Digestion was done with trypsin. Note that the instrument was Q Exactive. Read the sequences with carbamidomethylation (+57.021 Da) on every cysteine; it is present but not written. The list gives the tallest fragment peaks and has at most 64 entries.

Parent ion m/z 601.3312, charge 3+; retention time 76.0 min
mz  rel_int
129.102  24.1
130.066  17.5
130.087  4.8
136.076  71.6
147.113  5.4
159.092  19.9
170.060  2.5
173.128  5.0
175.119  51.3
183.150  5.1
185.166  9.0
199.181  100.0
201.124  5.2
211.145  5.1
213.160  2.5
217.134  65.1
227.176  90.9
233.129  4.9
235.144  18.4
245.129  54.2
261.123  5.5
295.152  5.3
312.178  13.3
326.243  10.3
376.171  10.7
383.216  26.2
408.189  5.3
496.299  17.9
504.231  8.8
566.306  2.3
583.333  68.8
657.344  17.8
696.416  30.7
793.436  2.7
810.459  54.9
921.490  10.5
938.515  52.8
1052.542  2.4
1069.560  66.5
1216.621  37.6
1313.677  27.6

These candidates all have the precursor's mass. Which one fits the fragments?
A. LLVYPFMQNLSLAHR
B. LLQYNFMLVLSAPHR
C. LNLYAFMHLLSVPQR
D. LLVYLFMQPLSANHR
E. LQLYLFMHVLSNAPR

LLVYPFMQNLSLAHR, option A. For the b and y ions, the match counts are 14 for A, 3 for B, 1 for C, 6 for D and 1 for E.

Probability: 99%
Explained peaks: 136.076 [Imm-Y]; 173.128 [internal LS-CO]; 175.119 [y1]; 185.166 [internal LV-CO]; 199.181 [a2]; 201.124 [internal LS]; 213.160 [internal LV]; 217.134 [internal PF-CO]; 227.176 [b2]; 233.129 [internal YP-CO]; 245.129 [internal PF]; 261.123 [internal YP]; 295.152 [y2-NH3]; 312.178 [y2]; 326.243 [b3]; 376.171 [internal PFM]; 383.216 [y3]; 408.189 [internal YPF]; 496.299 [y4]; 504.231 [internal PFMQ]; 566.306 [y5-NH3]; 583.333 [y5]; 657.344 [y11^2]; 696.416 [y6]; 793.436 [y7-NH3]; 810.459 [y7]; 921.490 [y8-NH3]; 938.515 [y8]; 1069.560 [y9]; 1216.621 [y10]; 1313.677 [y11]